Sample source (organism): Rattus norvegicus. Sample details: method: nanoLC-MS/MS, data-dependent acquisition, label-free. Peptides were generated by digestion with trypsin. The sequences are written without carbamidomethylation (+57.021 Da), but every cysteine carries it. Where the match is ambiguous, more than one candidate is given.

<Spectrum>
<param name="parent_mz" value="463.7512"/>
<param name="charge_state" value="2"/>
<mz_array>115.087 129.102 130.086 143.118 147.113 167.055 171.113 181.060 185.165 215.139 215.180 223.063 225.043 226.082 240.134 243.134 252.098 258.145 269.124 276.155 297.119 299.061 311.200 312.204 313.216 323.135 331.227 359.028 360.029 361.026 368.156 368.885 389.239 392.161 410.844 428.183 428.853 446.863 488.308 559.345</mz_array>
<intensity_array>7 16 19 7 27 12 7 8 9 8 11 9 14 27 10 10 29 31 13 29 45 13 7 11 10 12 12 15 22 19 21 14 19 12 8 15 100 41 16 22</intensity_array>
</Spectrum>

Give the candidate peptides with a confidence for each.
(pyro)-QNAAAVIEK, almost certain

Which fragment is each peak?
y1 = 147.113 | y2 = 276.155 | y3 = 389.239 | y4 = 488.308 | y5 = 559.345 | b2 = 226.082 | b3 = 297.119 | b4 = 368.156 | y1-H2O = 129.102 | y1-NH3 = 130.086 | y2-H2O = 258.145 | a3 = 269.124

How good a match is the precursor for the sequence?
The error is +1.0 ppm relative to the theoretical m/z of 463.7507.